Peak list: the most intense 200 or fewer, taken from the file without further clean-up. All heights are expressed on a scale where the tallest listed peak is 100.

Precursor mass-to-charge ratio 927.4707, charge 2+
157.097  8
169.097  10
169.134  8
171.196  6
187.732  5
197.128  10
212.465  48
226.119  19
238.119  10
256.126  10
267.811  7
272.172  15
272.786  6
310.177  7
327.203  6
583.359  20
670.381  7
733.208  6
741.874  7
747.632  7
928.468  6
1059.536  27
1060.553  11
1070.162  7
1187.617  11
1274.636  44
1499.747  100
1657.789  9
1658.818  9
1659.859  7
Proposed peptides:
1. VPASPQSQSSSQSPLTPR [highly likely, 90%]
Mods: none | Molecular formula: C77H128N24O29 | Monoisotopic mass: 1852.9279 Da | Backbone bonds with an ion: 8 of 17 | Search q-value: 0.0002 | Taxon: Homo sapiens | Measured neutral mass: 1852.927 Da
Annotation:
169.097,int(PA)
169.134,a2+
197.128,b2+
226.119,int(PQ)
272.172,y2+
583.359,y5+
670.381,y6+
741.874,y14-NH3++
1059.536,y10+
1187.617,y11+
1274.636,y12+
1499.747,y14+
1657.789,y16+

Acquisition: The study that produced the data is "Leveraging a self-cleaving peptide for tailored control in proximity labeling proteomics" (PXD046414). Taxonomy: Homo sapiens. Proteolytic enzyme: trypsin. What were the spectra measured on? Q Exactive HF. Fragment m/z values are singly charged equivalents where a charge could be assigned, and as recorded otherwise.